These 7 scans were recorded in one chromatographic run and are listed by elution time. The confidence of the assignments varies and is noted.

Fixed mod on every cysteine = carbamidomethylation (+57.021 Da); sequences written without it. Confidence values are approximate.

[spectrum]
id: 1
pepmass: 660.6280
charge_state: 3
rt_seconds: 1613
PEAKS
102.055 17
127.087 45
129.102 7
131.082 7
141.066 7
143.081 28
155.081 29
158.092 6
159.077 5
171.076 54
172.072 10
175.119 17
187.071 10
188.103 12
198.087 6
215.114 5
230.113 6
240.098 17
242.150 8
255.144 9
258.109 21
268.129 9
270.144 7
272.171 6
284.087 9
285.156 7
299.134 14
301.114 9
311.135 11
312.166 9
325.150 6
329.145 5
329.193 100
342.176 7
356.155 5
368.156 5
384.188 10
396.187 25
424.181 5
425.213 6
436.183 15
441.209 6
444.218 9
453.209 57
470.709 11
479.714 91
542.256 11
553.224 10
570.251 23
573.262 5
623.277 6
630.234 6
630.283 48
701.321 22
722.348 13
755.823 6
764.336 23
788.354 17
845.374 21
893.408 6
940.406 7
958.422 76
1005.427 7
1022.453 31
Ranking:
  GPP(+15.99)GQP(+15.99)GVNGEP(+15.99)GSAGEDGPR [70%]
Peak identities:
102.055  E immonium
127.087  a2
131.082  int(SA-CO)
141.066  int(SA-H2O)
143.081  int(P(+15.99)G-CO)
155.081  b2
158.092  y1-NH3
159.077  int(SA)
171.076  int(P(+15.99)G)
172.072  int(NG)
175.119  y1
187.071  int(GE)
240.098  int(P(+15.99)GS-H2O)
255.144  y2-NH3
258.109  int(P(+15.99)GS)
268.129  b3
270.144  int(P(+15.99)GV)
272.171  y2
299.134  int(P(+15.99)GQ)
301.114  int(NGE)
312.166  y3-NH3
325.150  b4
329.145  int(P(+15.99)GSA)
329.193  y3
356.155  int(GQP(+15.99)G)
384.188  int(P(+15.99)GVN)
396.187  int(PP(+15.99)GQ)
425.213  a5
436.183  b5-NH3
441.209  int(P(+15.99)GVNG)
444.218  y4
453.209  b5
470.709  y10-H2O++
479.714  y10++
570.251  int(P(+15.99)GVNGE)
573.262  y5
623.277  b7
630.283  y6
701.321  y7
722.348  b8
755.823  y16-NH3++
764.336  y16++
788.354  y8
845.374  y9
893.408  b10
940.406  y10-H2O
958.422  y10
1005.427  b11-NH3
1022.453  b11

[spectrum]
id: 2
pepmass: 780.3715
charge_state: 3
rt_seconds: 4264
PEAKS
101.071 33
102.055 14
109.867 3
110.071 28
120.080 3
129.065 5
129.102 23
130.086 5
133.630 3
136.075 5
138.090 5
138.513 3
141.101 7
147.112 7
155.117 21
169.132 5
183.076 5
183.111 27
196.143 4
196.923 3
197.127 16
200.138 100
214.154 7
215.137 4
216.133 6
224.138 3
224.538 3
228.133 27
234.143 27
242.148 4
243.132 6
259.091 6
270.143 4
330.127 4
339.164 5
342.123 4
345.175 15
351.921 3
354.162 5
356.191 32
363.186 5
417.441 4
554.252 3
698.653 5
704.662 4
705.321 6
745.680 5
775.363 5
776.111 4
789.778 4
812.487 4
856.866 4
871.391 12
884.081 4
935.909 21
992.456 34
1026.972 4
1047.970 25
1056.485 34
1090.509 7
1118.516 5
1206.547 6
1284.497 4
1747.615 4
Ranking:
  NLQIEAEQAHN(+0.98)NLEEEIESK [70%]
  NLQIEAEQ(+0.98)AHNNLEEEIESK [10%]
  NLQIEAEQAHNN(+0.98)LEEEIESK [10%]
The fragments leave the site open.
Peak identities (top candidate):
101.071  Q immonium
102.055  E immonium
110.071  H immonium
129.102  y1-H2O
130.086  y1-NH3
147.112  y1
200.138  a2
214.154  int(LQ-CO)
215.137  int(IE-CO)
216.133  y2-H2O
228.133  b2
234.143  y2
242.148  int(LQ)
243.132  int(IE)
259.091  int(EE)
330.127  int(EAE)
339.164  b3-NH3
345.175  y3-H2O
356.191  b3
363.186  y3
704.662  y18+++
871.391  y15++
935.909  y16++
992.456  y17++
1047.970  y18-NH3++
1056.485  y18++

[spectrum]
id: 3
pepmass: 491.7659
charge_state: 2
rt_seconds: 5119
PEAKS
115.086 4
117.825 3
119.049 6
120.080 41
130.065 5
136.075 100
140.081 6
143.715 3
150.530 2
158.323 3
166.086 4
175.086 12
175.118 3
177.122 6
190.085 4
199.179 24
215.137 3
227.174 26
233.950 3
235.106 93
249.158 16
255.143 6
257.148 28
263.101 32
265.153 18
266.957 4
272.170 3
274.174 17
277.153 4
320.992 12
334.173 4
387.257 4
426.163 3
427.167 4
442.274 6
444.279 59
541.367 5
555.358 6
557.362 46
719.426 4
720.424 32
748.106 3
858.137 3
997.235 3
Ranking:
  DFYLGLPR via the M+2 peak [65%]
Peak identities:
120.080  F immonium
136.075  Y immonium
175.118  y1
235.106  a2
249.158  int(YL-CO)
255.143  y2-NH3
263.101  b2
272.170  y2
277.153  int(YL)
334.173  int(YLG)
426.163  b3
442.274  y4
555.358  y5

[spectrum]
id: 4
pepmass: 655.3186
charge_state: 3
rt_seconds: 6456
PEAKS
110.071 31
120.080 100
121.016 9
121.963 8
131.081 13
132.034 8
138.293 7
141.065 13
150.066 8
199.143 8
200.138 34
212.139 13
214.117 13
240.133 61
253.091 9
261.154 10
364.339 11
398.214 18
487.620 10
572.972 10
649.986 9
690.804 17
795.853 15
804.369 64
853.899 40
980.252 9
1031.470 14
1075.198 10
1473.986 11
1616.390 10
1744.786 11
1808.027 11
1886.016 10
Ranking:
  GTVVNLDSFFEELDHNK [90%]
Precursor error: +0.8 ppm
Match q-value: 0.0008
Termini: one end was not made by the enzyme
Peak identities:
110.071  H immonium
120.080  F immonium
131.081  y2++
141.065  b2-H2O
199.143  int(VV)
214.117  int(VN)
240.133  b3-H2O
253.091  int(DH)
261.154  y2
398.214  y3
690.804  y11++
795.853  y13-NH3++
804.369  y13++
853.899  y14++
1031.470  y8

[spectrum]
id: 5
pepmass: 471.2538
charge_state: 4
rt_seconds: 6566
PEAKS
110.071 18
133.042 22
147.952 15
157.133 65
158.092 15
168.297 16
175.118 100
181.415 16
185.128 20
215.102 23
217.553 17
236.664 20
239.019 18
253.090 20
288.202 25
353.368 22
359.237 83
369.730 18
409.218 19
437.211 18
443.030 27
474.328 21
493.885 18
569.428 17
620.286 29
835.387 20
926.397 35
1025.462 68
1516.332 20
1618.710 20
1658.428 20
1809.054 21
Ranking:
  LADHITDCVVDAVLAIR via the M+1 peak [99%]
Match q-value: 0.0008
Peak identities:
110.071  H immonium
133.042  C(cam) immonium
157.133  a2
158.092  y1-NH3
175.118  y1
185.128  b2
215.102  int(VD)
236.664  y4++
253.090  int(DH)
288.202  y2
359.237  y3
409.218  a4
437.211  b4
620.286  b11++
926.397  b8
1025.462  b9

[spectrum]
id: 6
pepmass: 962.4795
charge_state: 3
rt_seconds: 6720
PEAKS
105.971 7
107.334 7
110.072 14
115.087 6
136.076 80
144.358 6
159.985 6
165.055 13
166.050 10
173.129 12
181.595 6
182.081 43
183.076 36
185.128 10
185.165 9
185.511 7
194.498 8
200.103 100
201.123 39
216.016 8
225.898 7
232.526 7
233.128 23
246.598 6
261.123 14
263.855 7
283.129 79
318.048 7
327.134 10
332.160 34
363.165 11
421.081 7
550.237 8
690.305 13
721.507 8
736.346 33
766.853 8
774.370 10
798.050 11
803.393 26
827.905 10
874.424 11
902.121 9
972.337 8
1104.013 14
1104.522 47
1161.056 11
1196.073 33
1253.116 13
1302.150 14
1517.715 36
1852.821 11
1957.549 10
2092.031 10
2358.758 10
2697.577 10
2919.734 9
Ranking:
  AQYYLEQHLEEIKDDPYALAIVTY [90%]
Precursor error: -0.1 ppm
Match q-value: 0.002
Termini: one end was not made by the enzyme
Peak identities:
110.072  H immonium
136.076  Y immonium
173.129  int(VT-CO)
182.081  y1
183.076  b2-NH3
185.128  int(AL)
200.103  b2
201.123  int(VT)
233.128  int(PY-CO)
261.123  int(PY)
283.129  y2
327.134  int(YY)
332.160  int(PYA)
363.165  b3
1104.013  b18++
1196.073  b20++
1253.116  y21-H2O++
1302.150  b22++
1517.715  b12

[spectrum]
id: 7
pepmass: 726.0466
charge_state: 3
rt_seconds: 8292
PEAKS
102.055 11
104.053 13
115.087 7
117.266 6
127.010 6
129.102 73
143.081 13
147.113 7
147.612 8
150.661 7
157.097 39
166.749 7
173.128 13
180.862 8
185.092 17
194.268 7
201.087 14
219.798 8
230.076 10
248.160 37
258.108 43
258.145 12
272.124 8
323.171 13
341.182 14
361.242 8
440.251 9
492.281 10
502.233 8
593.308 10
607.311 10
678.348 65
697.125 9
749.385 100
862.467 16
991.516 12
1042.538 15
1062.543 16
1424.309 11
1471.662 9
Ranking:
  GVTTVELDNLAAEIAADMITK via the M+1 peak [99%]
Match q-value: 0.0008
Peak identities:
102.055  E immonium
104.053  M immonium
115.087  int(AA-CO)
129.102  a2
143.081  int(AA)
147.113  y1
157.097  b2
201.087  int(AE)
230.076  int(DN)
248.160  y2
258.108  int(AAD)
258.145  b3
272.124  int(AAE)
341.182  b4-H2O
361.242  y3
440.251  b5-H2O
492.281  y4
607.311  y5
678.348  y6
749.385  y7
862.467  y8
991.516  y9
1042.538  b10
1062.543  y10

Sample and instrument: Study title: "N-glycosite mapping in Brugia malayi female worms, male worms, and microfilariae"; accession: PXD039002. Material from Brugia malayi was analysed. Sample details: material: whole worms; time: adult female; treatment: PNGase F deglycosylation in 18O water; extract: total tryptic peptides (no enrichment). Proteolysis was carried out with trypsin. Mass spectrometer Q Exactive, fragmentation HCD.